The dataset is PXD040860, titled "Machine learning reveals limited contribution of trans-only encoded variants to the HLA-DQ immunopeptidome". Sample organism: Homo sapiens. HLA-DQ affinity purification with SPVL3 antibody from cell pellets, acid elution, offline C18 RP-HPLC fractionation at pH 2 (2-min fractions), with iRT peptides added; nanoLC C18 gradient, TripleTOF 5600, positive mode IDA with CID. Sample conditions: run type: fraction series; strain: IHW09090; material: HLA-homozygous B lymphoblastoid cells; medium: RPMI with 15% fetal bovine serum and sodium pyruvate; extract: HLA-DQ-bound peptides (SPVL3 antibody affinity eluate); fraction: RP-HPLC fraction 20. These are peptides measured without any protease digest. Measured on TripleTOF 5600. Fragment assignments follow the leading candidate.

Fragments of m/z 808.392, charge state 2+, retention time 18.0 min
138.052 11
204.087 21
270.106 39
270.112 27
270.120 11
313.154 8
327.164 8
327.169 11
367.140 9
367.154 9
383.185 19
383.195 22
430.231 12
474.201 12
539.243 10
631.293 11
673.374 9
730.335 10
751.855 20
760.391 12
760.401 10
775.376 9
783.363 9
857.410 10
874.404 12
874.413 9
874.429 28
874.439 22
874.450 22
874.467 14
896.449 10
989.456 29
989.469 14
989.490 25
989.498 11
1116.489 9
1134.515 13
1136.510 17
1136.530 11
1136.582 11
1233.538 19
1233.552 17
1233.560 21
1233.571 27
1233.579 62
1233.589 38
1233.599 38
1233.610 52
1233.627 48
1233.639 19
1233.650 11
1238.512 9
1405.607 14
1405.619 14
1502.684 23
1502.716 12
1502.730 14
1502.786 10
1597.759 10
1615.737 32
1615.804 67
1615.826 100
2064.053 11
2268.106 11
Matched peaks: 430.231 -> y4 | 673.374 -> y6 | 760.391 -> y7 | 874.439 -> y8 | 989.469 -> y9 | 1136.530 -> y10 | 1233.589 -> y11 | 1405.619 -> y13 | 1502.684 -> y14 | 751.855 -> y14++ | 383.195 -> b4 | 857.410 -> y8-NH3
First choice: LPGDPFDNSSRPSQV (99%)
Modifications: none; Formula: C69H106N20O25; Calculated mass: 1614.7638 Da; Cleavages seen: 9 of 14; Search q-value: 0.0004; Observed mass: 1614.769 Da; Residues the ladder does not order: G3-D4, S10-R11, P12-V15